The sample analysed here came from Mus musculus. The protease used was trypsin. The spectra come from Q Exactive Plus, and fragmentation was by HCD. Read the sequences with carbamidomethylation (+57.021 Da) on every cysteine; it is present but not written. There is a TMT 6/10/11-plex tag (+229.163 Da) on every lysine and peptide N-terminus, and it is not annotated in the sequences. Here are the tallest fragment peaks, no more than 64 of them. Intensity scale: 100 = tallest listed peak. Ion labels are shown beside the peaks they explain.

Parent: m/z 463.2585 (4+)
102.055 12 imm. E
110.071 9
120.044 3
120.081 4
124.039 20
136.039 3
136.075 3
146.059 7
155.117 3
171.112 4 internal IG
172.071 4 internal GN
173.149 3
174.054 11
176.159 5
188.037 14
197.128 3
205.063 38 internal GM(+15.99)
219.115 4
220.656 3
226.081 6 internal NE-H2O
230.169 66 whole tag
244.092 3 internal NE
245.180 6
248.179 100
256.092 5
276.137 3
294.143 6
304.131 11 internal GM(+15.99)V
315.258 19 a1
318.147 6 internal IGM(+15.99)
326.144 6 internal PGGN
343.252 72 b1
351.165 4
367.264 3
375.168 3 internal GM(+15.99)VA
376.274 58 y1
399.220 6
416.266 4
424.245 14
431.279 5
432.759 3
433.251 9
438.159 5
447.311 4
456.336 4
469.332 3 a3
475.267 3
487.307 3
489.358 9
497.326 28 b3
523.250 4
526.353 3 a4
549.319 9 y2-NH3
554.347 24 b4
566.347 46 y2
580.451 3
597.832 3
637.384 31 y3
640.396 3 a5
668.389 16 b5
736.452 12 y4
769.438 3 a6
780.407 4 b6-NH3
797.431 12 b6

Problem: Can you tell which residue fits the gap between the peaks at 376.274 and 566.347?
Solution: Subtraction gives 190.073, which matches the residue mass of tryptophan (W) with oxidation to kynurenine (190.074).

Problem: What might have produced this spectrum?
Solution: LPGGNEIGM(+15.99)VAW(+3.99)K
Reliability: 0.90

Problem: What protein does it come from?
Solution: Acetyl-CoA carboxylase 1 (Acaca, Q5SWU9), residues 1650 to 1662.

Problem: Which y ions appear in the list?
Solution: y1, y2, y3 and y4.

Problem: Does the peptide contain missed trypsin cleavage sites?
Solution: Missed cleavages: none.

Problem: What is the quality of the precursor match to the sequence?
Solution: The computed m/z is 463.2616; the error is therefore -6.7 ppm.